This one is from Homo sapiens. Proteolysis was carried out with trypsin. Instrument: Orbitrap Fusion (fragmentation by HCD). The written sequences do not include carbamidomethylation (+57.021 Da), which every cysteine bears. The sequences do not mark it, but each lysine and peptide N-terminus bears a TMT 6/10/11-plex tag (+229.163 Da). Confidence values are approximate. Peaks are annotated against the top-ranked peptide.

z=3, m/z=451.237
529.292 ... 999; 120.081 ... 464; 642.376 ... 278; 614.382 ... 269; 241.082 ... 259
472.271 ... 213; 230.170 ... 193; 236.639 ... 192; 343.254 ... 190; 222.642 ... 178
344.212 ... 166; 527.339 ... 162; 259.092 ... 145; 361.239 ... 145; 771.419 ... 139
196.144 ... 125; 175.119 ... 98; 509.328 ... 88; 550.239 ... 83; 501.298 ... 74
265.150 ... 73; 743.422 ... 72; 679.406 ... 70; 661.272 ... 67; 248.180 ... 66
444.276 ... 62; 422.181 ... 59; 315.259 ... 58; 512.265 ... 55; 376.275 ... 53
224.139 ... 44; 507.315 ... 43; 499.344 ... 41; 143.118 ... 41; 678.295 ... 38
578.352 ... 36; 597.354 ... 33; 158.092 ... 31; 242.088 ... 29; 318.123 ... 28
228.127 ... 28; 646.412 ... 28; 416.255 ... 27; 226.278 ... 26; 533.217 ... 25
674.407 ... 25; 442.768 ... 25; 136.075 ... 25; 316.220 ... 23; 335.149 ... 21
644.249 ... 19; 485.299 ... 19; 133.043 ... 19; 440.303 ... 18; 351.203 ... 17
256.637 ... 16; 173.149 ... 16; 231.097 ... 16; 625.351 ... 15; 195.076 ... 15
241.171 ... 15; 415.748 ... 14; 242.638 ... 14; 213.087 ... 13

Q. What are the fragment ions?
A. 175.119 y1+ +R | 335.149 y2+ +C | 422.181 y3+ +S | 550.239 y4+ +Q | 678.295 y5+ +Q | 343.254 b1+ +L | 440.303 b2+ +P | 527.339 b3+ +S | 674.407 b4+ +F | 158.092 y1-NH3+ | 318.123 y2-NH3+ | 533.217 y4-NH3+ | 661.272 y5-NH3+ | 509.328 b3-H2O+ | 315.259 a1+ | 499.344 a3+ | 646.412 a4+ | 120.081 immonium F | 133.043 immonium C(cam) | 230.170 whole tag

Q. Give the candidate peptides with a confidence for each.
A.
  LPSFQQSCR (firm, 99%)

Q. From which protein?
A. Conserved oligomeric Golgi complex subunit 8 (COG8, Q96MW5), residues 118 to 126.